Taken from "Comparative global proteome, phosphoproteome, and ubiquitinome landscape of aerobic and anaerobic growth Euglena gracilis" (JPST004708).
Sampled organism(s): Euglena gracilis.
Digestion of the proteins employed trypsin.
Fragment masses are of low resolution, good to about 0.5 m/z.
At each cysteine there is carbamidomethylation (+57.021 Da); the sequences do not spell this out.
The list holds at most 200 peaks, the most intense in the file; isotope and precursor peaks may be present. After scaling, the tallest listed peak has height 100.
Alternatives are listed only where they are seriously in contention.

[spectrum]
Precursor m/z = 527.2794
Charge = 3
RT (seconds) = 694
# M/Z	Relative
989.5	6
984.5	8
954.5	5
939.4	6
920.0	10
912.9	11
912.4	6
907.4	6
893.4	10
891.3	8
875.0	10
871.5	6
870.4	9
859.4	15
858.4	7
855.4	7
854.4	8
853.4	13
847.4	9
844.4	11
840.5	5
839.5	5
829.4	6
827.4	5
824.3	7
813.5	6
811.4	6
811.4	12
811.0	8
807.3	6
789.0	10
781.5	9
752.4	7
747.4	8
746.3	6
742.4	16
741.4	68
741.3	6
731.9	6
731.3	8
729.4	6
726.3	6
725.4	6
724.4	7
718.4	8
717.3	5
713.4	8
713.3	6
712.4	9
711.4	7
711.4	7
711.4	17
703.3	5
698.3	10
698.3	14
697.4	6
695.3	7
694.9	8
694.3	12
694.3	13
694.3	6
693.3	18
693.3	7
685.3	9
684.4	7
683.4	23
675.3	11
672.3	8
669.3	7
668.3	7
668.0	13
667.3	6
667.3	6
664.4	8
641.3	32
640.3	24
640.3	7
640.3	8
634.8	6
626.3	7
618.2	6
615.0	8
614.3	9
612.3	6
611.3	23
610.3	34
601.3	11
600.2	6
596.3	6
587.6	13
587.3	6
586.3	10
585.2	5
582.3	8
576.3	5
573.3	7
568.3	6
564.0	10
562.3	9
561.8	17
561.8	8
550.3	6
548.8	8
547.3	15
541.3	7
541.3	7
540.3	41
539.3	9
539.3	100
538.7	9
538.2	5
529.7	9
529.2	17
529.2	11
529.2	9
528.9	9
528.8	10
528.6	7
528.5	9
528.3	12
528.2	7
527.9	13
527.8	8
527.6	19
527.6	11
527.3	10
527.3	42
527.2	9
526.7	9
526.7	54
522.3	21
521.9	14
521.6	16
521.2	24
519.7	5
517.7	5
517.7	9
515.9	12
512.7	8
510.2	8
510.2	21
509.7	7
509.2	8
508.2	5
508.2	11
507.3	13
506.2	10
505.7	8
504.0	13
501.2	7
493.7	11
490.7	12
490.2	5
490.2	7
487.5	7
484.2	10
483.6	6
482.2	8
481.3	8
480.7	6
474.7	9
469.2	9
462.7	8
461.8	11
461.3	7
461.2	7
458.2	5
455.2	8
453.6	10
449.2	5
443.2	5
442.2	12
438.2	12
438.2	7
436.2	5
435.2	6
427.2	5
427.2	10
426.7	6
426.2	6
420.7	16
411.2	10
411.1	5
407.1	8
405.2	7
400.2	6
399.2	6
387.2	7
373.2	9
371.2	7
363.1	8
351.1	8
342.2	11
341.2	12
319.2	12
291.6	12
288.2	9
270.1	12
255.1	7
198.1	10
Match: GRLPDATQTTNHLR [99%]
Mods: none
Molecular formula: C65H110N24O22
Calculated monoisotopic mass: 1578.8227 Da
Precursor neutral mass: 1578.816 Da
Ions assigned:
288.2	y2
539.3	y4 or b5
610.3	b6
640.3	y5
711.4	b7
741.4	y6
742.4	y6 isotope
839.5	b8